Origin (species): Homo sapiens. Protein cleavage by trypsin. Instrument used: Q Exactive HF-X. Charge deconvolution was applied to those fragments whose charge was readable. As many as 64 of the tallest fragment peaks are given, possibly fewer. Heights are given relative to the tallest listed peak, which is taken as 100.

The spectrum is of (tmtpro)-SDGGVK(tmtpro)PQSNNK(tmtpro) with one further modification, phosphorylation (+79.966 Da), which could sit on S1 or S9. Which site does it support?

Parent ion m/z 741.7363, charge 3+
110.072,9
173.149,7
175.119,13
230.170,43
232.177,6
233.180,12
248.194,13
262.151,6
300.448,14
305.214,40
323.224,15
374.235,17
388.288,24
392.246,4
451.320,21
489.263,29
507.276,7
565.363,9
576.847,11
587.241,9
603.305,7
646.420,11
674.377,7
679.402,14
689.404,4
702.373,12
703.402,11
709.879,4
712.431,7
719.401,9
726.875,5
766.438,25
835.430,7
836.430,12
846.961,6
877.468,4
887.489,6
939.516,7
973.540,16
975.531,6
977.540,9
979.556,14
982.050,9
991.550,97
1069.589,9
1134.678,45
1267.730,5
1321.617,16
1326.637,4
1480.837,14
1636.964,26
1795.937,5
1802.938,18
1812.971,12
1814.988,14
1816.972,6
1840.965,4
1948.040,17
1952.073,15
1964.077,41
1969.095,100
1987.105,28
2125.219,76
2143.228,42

The signal assigned to y4 at 766.438, y6 at 991.550 and y10 at 1636.964 is compatible with S1 and not with S9. It sits on S1: (tmtpro)-S(ph)DGGVK(tmtpro)PQSNNK(tmtpro).

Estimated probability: 0.99
Peak assignments: y6 at 991.550; b6-H3PO4 at 1134.678; cleaved tag at 305.214; b2-H3PO4 at 489.263; y10 at 1636.964; y4 at 766.438; y1 at 451.320; y6-H2O at 973.540; y3 at 679.402; b5-H3PO4 at 702.373; internal GGVK(tmtpro) at 646.420; y2 at 565.363; b2 at 587.241; b4-H3PO4 at 603.305; y7++ at 712.431; y5-NH3 at 877.468